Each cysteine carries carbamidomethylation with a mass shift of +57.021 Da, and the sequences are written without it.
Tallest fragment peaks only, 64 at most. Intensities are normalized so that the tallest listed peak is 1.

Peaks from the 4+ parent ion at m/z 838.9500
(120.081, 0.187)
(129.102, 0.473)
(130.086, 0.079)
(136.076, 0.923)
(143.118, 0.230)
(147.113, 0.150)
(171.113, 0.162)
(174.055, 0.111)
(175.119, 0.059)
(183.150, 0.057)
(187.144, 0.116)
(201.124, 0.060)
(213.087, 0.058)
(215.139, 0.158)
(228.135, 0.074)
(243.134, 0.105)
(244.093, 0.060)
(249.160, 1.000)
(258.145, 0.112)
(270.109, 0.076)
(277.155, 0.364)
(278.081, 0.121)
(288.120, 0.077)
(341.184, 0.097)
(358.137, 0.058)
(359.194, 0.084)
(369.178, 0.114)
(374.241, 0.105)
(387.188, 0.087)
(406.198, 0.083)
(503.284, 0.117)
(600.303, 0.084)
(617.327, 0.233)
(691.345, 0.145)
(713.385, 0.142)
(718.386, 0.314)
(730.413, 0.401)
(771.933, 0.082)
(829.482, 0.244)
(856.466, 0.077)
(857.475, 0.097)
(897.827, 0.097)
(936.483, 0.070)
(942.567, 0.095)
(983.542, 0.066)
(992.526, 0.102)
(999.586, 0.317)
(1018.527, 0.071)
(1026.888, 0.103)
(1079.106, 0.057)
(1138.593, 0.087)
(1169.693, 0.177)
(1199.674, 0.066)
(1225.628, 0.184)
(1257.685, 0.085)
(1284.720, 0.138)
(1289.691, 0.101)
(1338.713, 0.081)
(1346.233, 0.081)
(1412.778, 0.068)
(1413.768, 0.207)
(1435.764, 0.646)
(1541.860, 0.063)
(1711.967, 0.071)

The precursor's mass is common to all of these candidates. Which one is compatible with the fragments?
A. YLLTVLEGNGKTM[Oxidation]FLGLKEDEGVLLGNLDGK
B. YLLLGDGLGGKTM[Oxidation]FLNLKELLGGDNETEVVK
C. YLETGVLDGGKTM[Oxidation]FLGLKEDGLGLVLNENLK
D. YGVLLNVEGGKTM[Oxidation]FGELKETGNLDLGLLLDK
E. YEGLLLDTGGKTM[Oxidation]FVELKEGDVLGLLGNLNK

Candidate C. Number of matched b and y ions: 5 for A, 2 for B, 16 for C, 3 for D and 4 for E.

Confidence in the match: very high
Ion assignments:
* 249.160 = a2
* 136.076 = immonium Y
* 129.102 = y1-H2O
* 730.413 = y6
* 277.155 = b2
* 999.586 = y9
* 829.482 = y7
* 617.327 = y5
* 143.118 = int(LG-CO)
* 1413.768 = y13
* 120.081 = immonium F
* 1169.693 = y11
* 171.113 = int(LG)
* 215.139 = int(LE-CO)
* 147.113 = y1
* 691.345 = b13++
* 713.385 = y6-NH3
* 1284.720 = y12
* 503.284 = y4
* 258.145 = int(KE)
* 374.241 = y3
* 243.134 = int(LE)
* 942.567 = y8
* 387.188 = int(ETGV)
* 600.303 = y5-NH3
* 406.198 = b3
* 130.086 = y1-NH3
* 288.120 = int(ETG)
* 270.109 = int(ETG-H2O)
* 228.135 = int(LN)
* 1711.967 = y16
* 1541.860 = y14
* 244.093 = int(NE)
* 358.137 = int(NEN)